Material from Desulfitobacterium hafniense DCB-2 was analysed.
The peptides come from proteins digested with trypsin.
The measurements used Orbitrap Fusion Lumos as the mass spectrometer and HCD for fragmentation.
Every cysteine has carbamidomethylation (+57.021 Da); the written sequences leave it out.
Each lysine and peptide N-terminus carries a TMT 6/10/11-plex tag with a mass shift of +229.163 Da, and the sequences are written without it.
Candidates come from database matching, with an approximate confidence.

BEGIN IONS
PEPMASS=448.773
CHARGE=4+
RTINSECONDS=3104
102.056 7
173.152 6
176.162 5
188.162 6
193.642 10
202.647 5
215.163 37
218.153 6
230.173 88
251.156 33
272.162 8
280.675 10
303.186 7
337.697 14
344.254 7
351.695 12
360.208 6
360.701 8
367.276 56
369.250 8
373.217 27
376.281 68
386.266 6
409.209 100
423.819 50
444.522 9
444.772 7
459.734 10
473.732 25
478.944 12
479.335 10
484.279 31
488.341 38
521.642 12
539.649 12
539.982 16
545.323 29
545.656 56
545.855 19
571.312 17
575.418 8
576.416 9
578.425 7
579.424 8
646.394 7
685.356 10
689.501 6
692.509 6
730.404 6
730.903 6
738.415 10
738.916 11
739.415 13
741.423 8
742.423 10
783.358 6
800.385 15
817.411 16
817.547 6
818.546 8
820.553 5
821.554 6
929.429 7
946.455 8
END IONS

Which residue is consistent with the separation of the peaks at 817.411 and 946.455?
Gap of 129.044 observed, consistent with residue mass 129.043 for glutamate (E).

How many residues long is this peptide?
9 residues in total.

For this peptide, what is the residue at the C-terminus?
K = lysine.

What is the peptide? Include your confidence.
RDSNDELKK
How sure: near certain

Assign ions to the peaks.
102.056 E immonium, 193.642 b1^2, 230.173 intact tag, 251.156 b2^2, 351.695 b4^2, 367.276 y2^2, 376.281 y1, 409.209 b5^2, 423.819 y3^2, 444.522 precursor-NH3^4, 444.772 precursor-NH3^4 iso1, 473.732 b6^2, 479.335 y4-H2O^2, 484.279 b2-NH3, 488.341 y4^2, 545.855 y5^2, 571.312 b3-NH3, 646.394 y7^2, 685.356 b4-NH3, 800.385 b5-NH3, 817.411 b5, 929.429 b6-NH3, 946.455 b6